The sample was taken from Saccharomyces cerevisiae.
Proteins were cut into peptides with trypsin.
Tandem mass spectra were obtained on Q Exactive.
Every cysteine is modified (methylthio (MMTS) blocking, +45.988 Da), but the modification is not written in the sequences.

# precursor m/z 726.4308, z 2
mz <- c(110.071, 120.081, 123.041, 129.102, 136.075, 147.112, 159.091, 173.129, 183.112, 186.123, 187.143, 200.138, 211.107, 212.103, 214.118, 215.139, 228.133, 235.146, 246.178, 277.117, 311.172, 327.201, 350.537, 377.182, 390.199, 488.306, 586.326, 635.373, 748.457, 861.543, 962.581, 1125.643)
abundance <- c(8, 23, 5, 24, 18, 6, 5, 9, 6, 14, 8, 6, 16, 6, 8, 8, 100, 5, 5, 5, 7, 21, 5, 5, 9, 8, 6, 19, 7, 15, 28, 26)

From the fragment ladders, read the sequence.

The neutral mass of the precursor (m/z 726.4308, 2+) is 1450.847 Da.

y ladder, read from the C-terminal end, beginning with water plus a proton (19.018):
y1 147.112: +128.094 = K
y2 246.178: +99.066 = V
y4 488.306: +242.128 = a gap that could be E + L/I, or K + N
y5 635.373: +147.067 = F
y6 748.457: +113.084 = L/I
y7 861.543: +113.086 = L/I
y8 962.581: +101.038 = T
y9 1125.643: +163.062 = Y
Beyond the last y ion, up to the whole peptide (MH+): 326.21 = an unread stretch

In the b series, reading runs from the N-terminus and begins at a proton (1.007):
b2 228.133: +227.126 = a gap that could be A + R, or L/I + N, or Q + V
b3 327.201: +99.068 = V

These singly charged ions give only part of the sequence: <gap 227.126>VYTLLF<gap 242.128>VK. L stands for leucine or isoleucine, which have the same mass.

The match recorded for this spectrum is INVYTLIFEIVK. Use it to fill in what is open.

227.126 = IN (calculated 227.127)
242.128 = EI (calculated 242.127)
Whole peptide: calculated 1450.844 Da, measured 1450.847.

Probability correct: 99%
Interpreted peaks:
- 147.11: y1+
- 246.18: y2+
- 488.31: y4+
- 635.37: y5+
- 748.46: y6+
- 861.54: y7+
- 962.58: y8+
- 1125.64: y9+
- 228.13: b2+
- 327.20: b3+
- 129.10: y1-H2O+
- 211.11: b2-NH3+
- 200.14: a2+
- 186.12: internal NV-CO
- 187.14: internal TL-CO
- 214.12: internal NV
- 215.14: internal TL
- 277.12: internal FE
- 377.18: internal NVY
- 390.20: internal IFE
- 120.08: immonium F
- 136.08: immonium Y